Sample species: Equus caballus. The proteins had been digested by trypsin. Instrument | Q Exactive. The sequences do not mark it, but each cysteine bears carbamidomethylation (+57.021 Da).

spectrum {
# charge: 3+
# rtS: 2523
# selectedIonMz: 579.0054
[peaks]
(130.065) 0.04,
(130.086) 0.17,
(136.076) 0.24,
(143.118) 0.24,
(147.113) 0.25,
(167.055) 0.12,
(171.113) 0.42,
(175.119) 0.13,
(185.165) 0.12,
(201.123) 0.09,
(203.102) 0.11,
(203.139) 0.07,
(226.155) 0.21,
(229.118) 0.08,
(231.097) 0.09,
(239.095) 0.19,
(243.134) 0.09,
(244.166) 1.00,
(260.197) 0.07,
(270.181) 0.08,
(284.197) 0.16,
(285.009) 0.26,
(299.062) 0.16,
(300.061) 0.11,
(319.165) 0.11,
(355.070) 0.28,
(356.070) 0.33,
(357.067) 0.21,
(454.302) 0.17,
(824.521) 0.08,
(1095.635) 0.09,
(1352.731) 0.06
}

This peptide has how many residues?
Number of residues: 16.

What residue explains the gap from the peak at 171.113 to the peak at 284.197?
The residue mass of leucine or isoleucine (L/I) is 113.084, which matches the gap of 113.084.

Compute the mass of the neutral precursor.
1733.994 Da. Working: subtract the proton mass 1.00728 from the m/z, then multiply by 3.

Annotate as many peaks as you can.
- y1, 147.113
- y2, 244.166
- y4, 454.302
- y7, 824.521
- y10, 1095.635
- y12, 1352.731
- b2, 171.113
- b3, 284.197
- y1-NH3, 130.086
- y2-H2O, 226.155
- a2, 143.118
- internal VE-CO, 201.123
- internal VE, 229.118
- internal IE, 243.134
- internal GLV, 270.181

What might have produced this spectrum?
- IGLVEQDGVKIEPLPK (prob. 99%)